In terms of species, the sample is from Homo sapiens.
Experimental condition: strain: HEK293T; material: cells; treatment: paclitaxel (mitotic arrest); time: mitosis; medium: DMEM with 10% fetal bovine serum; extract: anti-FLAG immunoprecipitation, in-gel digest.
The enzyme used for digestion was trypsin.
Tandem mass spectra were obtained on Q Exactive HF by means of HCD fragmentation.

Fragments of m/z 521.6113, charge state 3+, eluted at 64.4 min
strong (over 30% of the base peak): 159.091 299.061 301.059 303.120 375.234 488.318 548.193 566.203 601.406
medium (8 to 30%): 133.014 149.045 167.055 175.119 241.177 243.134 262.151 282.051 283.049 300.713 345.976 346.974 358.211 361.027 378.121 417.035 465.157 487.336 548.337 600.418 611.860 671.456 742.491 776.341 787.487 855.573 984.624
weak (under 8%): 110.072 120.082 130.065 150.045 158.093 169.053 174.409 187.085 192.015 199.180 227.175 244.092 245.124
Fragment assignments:
175.119: y(1) +R
262.151: y(2) +S
375.234: y(3) +L
488.318: y(4) +L
601.406: y(5) +L
787.487: y(6) +W
378.121: b(3) +C(pyrocam)PH
465.157: b(4) +S
566.203: b(5) +T
776.341: b(7) +PL
158.093: y(1)-NH3
245.124: y(2)-NH3
358.211: y(3)-NH3
548.193: b(5)-H2O
199.180: int LL-CO
227.175: int LL
110.072: imm(H)
159.091: imm(W)
Possible sequences:
#1 C(pyrocam)PHSTPLWLLLSR, leaning, 70%
Precursor neutral mass: 1561.812 Da